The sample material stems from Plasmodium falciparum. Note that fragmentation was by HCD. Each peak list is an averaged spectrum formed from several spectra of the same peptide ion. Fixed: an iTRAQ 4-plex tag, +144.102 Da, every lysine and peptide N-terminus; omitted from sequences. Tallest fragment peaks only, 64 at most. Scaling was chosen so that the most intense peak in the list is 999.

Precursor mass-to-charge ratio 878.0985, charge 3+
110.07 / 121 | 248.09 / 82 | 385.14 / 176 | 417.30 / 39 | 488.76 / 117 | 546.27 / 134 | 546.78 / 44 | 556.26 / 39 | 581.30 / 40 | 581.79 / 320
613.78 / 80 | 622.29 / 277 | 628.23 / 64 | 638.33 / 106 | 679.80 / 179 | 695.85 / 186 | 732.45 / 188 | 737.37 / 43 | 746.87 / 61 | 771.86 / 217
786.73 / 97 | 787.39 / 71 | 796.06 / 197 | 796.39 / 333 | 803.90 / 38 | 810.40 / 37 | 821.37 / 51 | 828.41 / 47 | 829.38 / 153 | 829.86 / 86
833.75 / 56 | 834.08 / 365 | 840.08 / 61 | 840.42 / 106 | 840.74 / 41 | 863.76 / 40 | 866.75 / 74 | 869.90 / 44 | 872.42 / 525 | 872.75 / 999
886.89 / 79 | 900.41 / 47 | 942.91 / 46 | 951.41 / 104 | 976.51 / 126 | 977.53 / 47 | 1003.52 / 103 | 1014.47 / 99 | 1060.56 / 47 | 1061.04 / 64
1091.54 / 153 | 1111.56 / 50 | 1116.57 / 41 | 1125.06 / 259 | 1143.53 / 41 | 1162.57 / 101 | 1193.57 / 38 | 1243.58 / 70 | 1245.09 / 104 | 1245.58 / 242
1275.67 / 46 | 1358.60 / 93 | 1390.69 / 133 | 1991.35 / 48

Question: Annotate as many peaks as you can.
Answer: 110.07 H immonium | 248.09 y2 | 385.14 y3 | 417.30 b1 | 581.30 b8^2+ | 613.78 y9-NH3^2+ | 622.29 y9^2+ | 628.23 y5 | 679.80 y10^2+ | 732.45 b4 | 737.37 b11-NH3^2+ | 771.86 y12^2+ | 829.38 y13^2+ | 872.42 precursor-NH3^3+ | 872.75 precursor-NH3^3+ iso1 | 900.41 y6 | 1014.47 y7 | 1243.58 y9 | 1358.60 y10

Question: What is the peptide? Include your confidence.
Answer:
1. KVTDENDAIDTQNKNEHND 99%

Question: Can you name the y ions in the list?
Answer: y2, y3, y5, y6, y7, y9, y10, y12 and y13.

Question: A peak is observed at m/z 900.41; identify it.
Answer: m/z 900.41 = y6; the last 6 residues (KNEHND), charge 1+.

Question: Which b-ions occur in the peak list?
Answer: b1, b4 and b8.